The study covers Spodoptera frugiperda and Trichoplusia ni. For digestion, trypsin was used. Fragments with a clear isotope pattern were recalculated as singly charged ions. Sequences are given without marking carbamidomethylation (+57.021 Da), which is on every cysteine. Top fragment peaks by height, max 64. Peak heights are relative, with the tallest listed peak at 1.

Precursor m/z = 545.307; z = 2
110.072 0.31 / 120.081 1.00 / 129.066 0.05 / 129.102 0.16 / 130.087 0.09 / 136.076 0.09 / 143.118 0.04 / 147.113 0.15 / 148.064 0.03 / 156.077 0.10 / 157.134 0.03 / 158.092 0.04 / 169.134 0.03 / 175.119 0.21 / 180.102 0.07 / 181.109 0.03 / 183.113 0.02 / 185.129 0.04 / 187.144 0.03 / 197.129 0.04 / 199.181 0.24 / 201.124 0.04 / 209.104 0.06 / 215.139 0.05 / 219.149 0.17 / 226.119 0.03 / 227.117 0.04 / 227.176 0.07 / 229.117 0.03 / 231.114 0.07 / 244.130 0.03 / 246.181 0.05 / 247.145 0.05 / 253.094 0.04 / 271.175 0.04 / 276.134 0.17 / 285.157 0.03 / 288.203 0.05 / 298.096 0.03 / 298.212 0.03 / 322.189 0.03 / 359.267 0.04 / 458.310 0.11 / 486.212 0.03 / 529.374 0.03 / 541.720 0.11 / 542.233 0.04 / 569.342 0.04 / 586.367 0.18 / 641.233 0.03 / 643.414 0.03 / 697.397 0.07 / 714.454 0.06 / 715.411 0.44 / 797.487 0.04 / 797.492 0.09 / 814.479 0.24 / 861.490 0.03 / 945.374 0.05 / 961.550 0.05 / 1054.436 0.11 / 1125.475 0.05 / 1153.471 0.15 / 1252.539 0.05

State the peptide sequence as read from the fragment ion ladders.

Charge 2+ and m/z 545.307 put the neutral mass of the precursor at 1088.599 Da.

y ions: C-terminus first, starting mass water plus a proton (19.018):
y1 175.119: +156.101 = R
y2 288.203: +113.084 = L/I
y4 458.310: +170.107 = a gap (could be A + V, or G + L/I, in either order)
y5 586.367: +128.057 = Q
y6 715.411: +129.044 = E
y7 814.479: +99.068 = V
y8 961.550: +147.071 = F
Intact peptide (MH+) less the final y ion: 128.06 = a gap (could be Q, or A + G, in either order)

b series, read from the N-terminus, starting from a proton (1.007):
b(n) 129.066: +128.059 = a gap (could be Q, or A + G, in either order)
b(n) 276.134: +147.068 = F

Reading, N- to C-terminus: [128.059 Da]FVEQ[170.107 Da]LR (unresolved stretches are given as masses). Read L as L or I.

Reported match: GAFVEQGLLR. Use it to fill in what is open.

Gap 128.059 -> GA (128.059)
Gap 170.107 -> GL (170.106)
Calculated mass 1088.598 Da; observed 1088.599 Da.

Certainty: very high
Assigned peaks: 120.081 imm. F, 715.411 y6, 814.479 y7, 199.181 int LL-CO, 175.119 y1, 586.367 y5, 276.134 b3, 219.149 int FV-CO, 458.310 y4, 227.176 int LL, 697.397 y6-H2O, 288.203 y2, 961.550 y8, 129.066 b2, 247.145 int FV, 271.175 y2-NH3, 201.124 int VE-CO, 569.342 y5-NH3, 158.092 y1-NH3, 229.117 int VE